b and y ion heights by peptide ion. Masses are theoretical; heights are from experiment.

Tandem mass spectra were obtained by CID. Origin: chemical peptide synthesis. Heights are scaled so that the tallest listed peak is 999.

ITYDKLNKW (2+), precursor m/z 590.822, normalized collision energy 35
205.097 250 y1
215.139 100 b2
280.663 10 y4^2
333.192 80 y2
367.708 100 b6^2
378.202 20 b3
402.224 30 y6^2
424.729 40 b7^2
447.235 70 y3
483.756 390 y7^2
488.777 999 b8^2
493.229 120 b4
534.280 360 y8^2
560.319 240 y4
621.324 30 b5
688.414 130 y5
734.408 110 b6
803.441 160 y6
848.451 150 b7
966.504 270 y7
976.546 579 b8
1067.552 50 y8

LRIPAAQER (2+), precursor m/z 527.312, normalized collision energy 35
175.119 160 y1
240.668 10 b4^2
252.132 20 y4^2
270.192 340 b2
287.651 30 y5^2
304.162 20 y2
311.705 20 b6^2
336.177 80 y6^2
375.735 20 b7^2
383.277 140 b3
392.719 30 y7^2
432.220 30 y3
440.256 20 b8^2
470.770 60 y8^2
480.329 20 b4
503.257 60 y4
551.366 110 b5
574.294 70 y5
622.404 170 b6
671.347 999 y6
750.462 200 b7
784.431 629 y7
879.505 430 b8

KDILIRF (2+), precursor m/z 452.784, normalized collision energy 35
166.086 50 y1
244.129 90 b2
322.187 90 y2
357.213 90 b3
370.245 120 b6^2
388.737 10 y6^2
435.271 290 y3
470.297 40 b4
548.355 370 y4
583.381 40 b5
661.440 509 y5
739.482 20 b6
776.466 999 y6

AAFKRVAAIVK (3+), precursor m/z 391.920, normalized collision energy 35
143.081 70 b2
147.113 80 y1
246.181 40 y2
287.677 40 b5^2
290.150 20 b3
300.708 10 y6^2
337.211 30 b6^2
359.265 60 y3
372.729 70 b7^2
378.758 100 y7^2
408.248 60 b8^2
418.245 10 b4
430.302 60 y4
442.806 200 y8^2
464.790 200 b9^2
514.324 290 b10^2
516.340 999 y9^2
551.858 280 y10^2
574.346 20 b5
600.408 20 y6
673.414 30 b6
744.452 10 b7
815.489 10 b8
928.573 20 b9

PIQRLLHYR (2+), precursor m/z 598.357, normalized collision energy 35
175.119 83 y1
338.182 125 y2
339.203 83 b3
429.259 166 y6^2
475.241 166 y3
493.288 125 y7^2
495.304 166 b4
511.301 166 b8^2
549.830 166 y8^2
588.325 999 y4
608.388 42 b5
701.409 166 y5
721.472 208 b6
858.531 250 b7
1021.594 375 b8

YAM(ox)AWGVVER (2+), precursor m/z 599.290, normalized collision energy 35
175.119 10 y1
235.108 50 b2
304.162 110 y2
373.203 20 y6^2
382.143 280 b3
403.230 320 y3
453.180 240 b4
482.239 569 y8^2
502.298 100 y4
517.758 110 y9^2
559.320 999 y5
639.260 470 b5
696.281 80 b6
745.399 659 y6
795.349 200 b7
816.436 649 y7
894.418 90 b8
963.472 240 y8
1023.460 60 b9
1034.509 30 y9

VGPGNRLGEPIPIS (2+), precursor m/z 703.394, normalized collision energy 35
316.187 360 y3
489.262 20 b10^2
526.324 90 y5
545.804 90 b11^2
548.311 20 y10^2
576.822 30 y11^2
581.315 40 b6
594.330 190 b12^2
625.349 220 y12^2
650.872 360 b13^2
653.859 110 y13^2
655.366 160 y6
694.399 90 b7
712.388 20 y7
751.421 50 b8
825.472 30 y8
880.464 220 b9
977.516 10 b10
981.573 110 y9
1090.600 999 b11
1095.616 10 y10

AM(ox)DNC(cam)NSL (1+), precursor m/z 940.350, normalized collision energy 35
334.107 30 b3
448.150 170 b4
493.208 130 y4
607.250 130 y5
608.180 460 b5
722.277 999 y6
809.255 819 b7
869.313 50 y7

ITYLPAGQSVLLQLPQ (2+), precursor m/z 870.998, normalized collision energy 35
244.129 70 y2
357.213 250 y3
378.202 70 b3
485.272 170 y4
491.286 220 b4
598.356 160 y5
659.376 70 b6
711.440 340 y6
716.398 20 b7
810.508 60 y7
844.456 320 b8
897.540 180 y8
931.488 50 b9
1025.599 20 y9
1030.557 370 b10
1082.620 110 y10
1143.641 280 b11
1250.710 629 y12
1256.725 380 b12
1363.794 50 y13
1384.783 480 b13
1497.868 999 b14